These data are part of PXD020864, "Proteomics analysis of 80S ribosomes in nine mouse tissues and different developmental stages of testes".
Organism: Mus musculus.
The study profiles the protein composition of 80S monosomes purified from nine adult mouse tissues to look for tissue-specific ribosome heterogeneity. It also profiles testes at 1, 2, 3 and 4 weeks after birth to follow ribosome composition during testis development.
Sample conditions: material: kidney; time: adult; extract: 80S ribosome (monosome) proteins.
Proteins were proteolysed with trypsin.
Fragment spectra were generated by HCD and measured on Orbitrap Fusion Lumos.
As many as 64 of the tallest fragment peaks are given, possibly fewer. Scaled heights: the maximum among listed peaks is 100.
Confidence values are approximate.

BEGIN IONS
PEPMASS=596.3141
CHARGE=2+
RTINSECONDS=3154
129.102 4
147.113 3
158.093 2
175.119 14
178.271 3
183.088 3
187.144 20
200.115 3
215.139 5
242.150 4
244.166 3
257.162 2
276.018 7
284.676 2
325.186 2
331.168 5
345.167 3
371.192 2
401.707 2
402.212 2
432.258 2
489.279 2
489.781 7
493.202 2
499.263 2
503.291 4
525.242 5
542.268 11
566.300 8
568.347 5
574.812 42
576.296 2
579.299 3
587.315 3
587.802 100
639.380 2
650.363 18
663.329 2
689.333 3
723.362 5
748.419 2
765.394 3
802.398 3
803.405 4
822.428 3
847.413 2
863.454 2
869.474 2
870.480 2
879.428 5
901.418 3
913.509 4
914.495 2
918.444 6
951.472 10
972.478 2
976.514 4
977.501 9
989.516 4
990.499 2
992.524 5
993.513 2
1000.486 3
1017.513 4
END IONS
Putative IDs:
1. [+43.0058]-RLNDFASAVR (high, 85%)
Modified residues: carbamylation on the N-terminus; Precursor mass error: -1.7 ppm; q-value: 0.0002; Protein match: Cytochrome c oxidase subunit 5A, mitochondrial (Cox5a, P12787); Location: 94-103
Peak identities:
| m/z | ion |
|---|---|
| 587.802 | precursor-17^2+ |
| 650.363 | y6 |
| 175.119 | y1 |
| 542.268 | b4 |
| 918.444 | b8 |
| 879.428 | y8 |
| 525.242 | b4-17 |
| 992.524 | y9 |
| 1017.513 | b9 |
| 503.291 | y5 |
| 989.516 | a9 |
| 587.315 | precursor-18^2+ |
| 901.418 | b8-17 |
| 765.394 | y7 |
| 689.333 | b5 |
| 1000.486 | b9-17 |
| 200.115 | b1 |
| 345.167 | b5^2+ |
| 432.258 | y4 |
| 158.093 | y1-17 |
| 847.413 | b7 |
| 257.162 | y2-17 |